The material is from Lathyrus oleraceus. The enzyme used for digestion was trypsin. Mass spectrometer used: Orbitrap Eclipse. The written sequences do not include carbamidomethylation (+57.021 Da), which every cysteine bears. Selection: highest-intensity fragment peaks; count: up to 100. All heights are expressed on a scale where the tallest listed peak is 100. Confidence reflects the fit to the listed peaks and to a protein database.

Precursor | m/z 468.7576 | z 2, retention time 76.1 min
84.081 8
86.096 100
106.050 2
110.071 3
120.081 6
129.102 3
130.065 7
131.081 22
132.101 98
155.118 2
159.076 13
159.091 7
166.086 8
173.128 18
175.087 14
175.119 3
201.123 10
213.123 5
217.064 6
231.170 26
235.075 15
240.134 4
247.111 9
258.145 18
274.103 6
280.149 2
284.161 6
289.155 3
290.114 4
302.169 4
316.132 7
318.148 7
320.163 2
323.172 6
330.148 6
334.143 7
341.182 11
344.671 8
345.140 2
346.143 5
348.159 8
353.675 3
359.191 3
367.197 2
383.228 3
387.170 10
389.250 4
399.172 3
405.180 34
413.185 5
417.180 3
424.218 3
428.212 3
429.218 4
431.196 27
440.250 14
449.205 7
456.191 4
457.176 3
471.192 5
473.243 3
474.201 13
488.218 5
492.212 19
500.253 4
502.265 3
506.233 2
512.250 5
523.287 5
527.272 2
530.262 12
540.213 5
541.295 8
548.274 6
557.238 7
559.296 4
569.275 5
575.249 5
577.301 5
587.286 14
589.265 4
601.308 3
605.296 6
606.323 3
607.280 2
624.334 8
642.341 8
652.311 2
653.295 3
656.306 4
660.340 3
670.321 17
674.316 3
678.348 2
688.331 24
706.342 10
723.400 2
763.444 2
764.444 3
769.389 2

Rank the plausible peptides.
SAVM[Oxidation]SLTVL (99%)

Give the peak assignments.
[(86.096, "immonium L/I"), (132.101, "y(1)"), (405.180, "b(4)"), (231.170, "y(2)"), (688.331, "b(7)-H2O"), (131.081, "a(2)"), (492.212, "b(5)"), (258.145, "b(3)"), (173.128, "internal SL-CO"), (235.075, "internal M[Oxidation]S"), (587.286, "b(6)-H2O"), (159.076, "b(2)"), (474.201, "b(5)-H2O"), (341.182, "b(4)-CH4SO"), (387.170, "b(4)-H2O"), (201.123, "internal SL"), (706.342, "b(7)"), (247.111, "internal VM[Oxidation]"), (348.159, "internal M[Oxidation]SL"), (642.341, "b(7)-CH4SO"), (541.295, "b(6)-CH4SO"), (318.148, "internal AVM[Oxidation]"), (449.205, "internal M[Oxidation]SLT"), (334.143, "internal VM[Oxidation]S"), (316.132, "internal VM[Oxidation]S-H2O"), (284.161, "internal SLT-H2O"), (605.296, "b(6)"), (217.064, "internal M[Oxidation]S-H2O"), (330.148, "internal M[Oxidation]SL-H2O"), (577.301, "a(6)"), (240.134, "b(3)-H2O"), (302.169, "internal SLT"), (428.212, "b(5)-CH4SO"), (678.348, "a(7)")]

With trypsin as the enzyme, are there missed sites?
No missed cleavages.

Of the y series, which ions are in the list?
y1 and y2.